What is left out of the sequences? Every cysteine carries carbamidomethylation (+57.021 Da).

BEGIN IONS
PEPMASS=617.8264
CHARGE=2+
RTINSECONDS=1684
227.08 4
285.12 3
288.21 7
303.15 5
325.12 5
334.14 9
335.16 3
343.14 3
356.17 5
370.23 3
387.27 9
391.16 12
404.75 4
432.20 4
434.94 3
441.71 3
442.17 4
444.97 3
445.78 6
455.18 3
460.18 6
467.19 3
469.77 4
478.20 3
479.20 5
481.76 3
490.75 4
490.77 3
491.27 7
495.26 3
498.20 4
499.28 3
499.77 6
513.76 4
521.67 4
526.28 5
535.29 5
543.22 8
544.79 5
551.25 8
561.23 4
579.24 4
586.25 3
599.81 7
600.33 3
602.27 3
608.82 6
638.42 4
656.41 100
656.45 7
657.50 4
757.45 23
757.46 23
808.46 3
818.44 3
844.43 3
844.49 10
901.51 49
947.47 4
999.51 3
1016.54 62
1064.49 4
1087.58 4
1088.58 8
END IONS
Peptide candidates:
- FAN[Deamidated]GSTPTAVLR: high, 99%
Formula: C54H87N15O18
Calculated monoisotopic mass: 1233.6354 Da
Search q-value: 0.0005
Species: Brucella abortus
Observed mass: 1233.638 Da
Ion assignments: 288.21 [y2+ +LR]; 387.27 [y3+ +V]; 656.41 [y6+ +PTA]; 757.45 [y7+ +T]; 844.49 [y8+ +S]; 901.51 [y9+ +G]; 1016.54 [y10+ +N[Deamidated]]; 1087.58 [y11+ +A]; 334.14 [b3+ +FAN[Deamidated]]; 391.16 [b4+ +G]; 478.20 [b5+ +S]; 579.24 [b6+ +T]; 999.51 [y10-NH3+]; 499.77 [y10-H2O++]; 535.29 [y11-H2O++]; 460.18 [b5-H2O+]; 561.23 [b6-H2O+]; 551.25 [a6+]; 608.82 [prec-H2O++]

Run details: organism=Brucella abortus. Cells lysed with DDM buffer and sonicated; avidin blocking; MpcA-StrepTag affinity purification on MagStrep XT beads; FASP tryptic digestion; LC-MS/MS on a timsTOF Pro. Sample conditions: material: cell lysate; extract: Strep-tag affinity pull-down of MpcA (MagStrep XT beads). Cleavage enzyme: trypsin. Tandem mass spectra were obtained on timsTOF Pro.